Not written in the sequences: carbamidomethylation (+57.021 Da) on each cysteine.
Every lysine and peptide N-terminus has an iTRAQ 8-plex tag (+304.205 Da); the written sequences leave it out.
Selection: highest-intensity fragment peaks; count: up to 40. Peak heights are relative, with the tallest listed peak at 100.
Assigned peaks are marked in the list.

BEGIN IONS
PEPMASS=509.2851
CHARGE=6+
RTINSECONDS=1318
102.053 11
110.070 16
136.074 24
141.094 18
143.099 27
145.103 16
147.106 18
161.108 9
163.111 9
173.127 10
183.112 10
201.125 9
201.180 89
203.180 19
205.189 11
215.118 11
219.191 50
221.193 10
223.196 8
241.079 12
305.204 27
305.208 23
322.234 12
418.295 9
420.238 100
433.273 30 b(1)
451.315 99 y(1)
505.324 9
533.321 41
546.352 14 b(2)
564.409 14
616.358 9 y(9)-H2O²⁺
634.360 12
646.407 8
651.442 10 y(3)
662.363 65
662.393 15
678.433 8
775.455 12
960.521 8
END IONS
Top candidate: QIVQNLRGENESEEEGAIVTVK (low, 55%)

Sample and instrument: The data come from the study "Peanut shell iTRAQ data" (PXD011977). The material is from Arachis hypogaea. Sample details: run type: fraction series; material: shell; extract: high-pH reversed-phase peptide fraction; itraq channels: mixed treatment conditions. The sample was digested using trypsin. Acquisition was done on TripleTOF 5600.